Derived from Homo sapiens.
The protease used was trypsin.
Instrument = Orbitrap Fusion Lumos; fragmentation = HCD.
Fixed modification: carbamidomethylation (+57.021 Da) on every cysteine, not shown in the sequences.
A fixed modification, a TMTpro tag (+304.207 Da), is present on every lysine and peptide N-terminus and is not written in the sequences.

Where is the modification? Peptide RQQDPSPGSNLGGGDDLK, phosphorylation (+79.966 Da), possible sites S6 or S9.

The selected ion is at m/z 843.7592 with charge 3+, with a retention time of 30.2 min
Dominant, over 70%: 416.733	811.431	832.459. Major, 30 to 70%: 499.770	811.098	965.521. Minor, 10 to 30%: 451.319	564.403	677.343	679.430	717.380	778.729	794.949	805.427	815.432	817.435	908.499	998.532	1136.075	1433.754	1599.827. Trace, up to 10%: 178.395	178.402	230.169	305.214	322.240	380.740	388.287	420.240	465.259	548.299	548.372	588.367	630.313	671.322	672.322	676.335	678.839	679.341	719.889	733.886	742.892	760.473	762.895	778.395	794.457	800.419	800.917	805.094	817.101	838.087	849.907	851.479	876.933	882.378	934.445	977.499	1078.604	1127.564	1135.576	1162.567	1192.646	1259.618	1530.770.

Judged by y12^2 at 717.380 and y12 at 1433.754, the fit is to S6 and not to S9. Site assignment: S6 (RQQDPS[Phospho]PGSNLGGGDDLK).

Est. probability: 0.99
Fragment annotation: y1 = 451.32, y2 = 564.40, y3 = 679.43, y4 = 794.46, y5 = 851.48, y6 = 908.50, y7 = 965.52, y8 = 1078.60, y9 = 1192.65, y12 = 1433.75, y12^2 = 717.38, b4 = 832.46, b4^2 = 416.73, b5^2 = 465.26, y14-H3PO4 = 1599.83, y14-H3PO4^2 = 800.42, b4-NH3 = 815.43, b6-H3PO4 = 998.53, b6-H3PO4^2 = 499.77, b7-H3PO4^2 = 548.30, b10-H3PO4^2 = 677.34, b11-H3PO4^2 = 733.89, b15-H3PO4^2 = 876.93, b16-H3PO4^2 = 934.45, prec-H3PO4^3 = 811.10, prec-NH3^3 = 838.09, cleaved tag = 305.21, y14-H3PO4^2 isotope = 800.92, prec-H3PO4^3 isotope = 811.43